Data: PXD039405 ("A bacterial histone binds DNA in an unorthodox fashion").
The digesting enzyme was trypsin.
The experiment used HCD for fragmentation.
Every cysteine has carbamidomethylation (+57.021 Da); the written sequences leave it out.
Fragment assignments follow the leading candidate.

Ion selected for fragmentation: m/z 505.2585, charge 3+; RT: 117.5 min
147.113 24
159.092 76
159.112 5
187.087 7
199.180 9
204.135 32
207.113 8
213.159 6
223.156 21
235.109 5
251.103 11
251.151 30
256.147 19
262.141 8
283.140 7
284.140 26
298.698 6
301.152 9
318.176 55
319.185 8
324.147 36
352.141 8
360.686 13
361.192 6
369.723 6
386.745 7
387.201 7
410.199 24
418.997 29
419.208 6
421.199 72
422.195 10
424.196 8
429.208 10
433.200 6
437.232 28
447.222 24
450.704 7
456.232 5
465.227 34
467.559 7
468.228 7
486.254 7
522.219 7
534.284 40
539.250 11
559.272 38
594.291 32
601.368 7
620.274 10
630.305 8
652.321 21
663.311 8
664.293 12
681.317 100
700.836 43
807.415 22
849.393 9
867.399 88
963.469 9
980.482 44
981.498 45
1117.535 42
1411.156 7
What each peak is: 147.113 y1 +K, 204.135 y2 +G, 318.176 y3 +N, 447.222 y4 +E, 594.291 y5 +F, 681.317 y6 +S, 867.399 y7 +W, 980.482 y8 +L, 1117.535 y9 +H, 559.272 y9 2+, 652.321 y10 2+ +W, 700.836 y11 2+ +P, 467.559 y11 3+, 534.284 b4, 301.152 y3-NH3, 429.208 y4-H2O, 663.311 y6-H2O, 664.293 y6-NH3, 849.393 y7-H2O, 963.469 y8-NH3, 207.113 internal-SF-CO, 223.156 internal-HL-CO, 235.109 internal-SF, 251.151 internal-HL, 256.147 internal-PW-CO, 284.140 internal-PW, 324.147 internal-WH, 387.201 internal-LWS, 421.199 internal-PWH, 437.232 internal-WHL, 159.092 immonium W
Leading candidate: IPWHLWSFENGK
Assignment confidence: near certain
Mods: none; Formula: C74H100N18O17; Error: +1.5 ppm; Cleavages seen: 11 of 11; Protein match: Uncharacterized protein (B9G79_02735, A0A1Z3N573); Residues: 459-470; Measured neutral mass: 1512.754 Da; Stretches of unproven order: none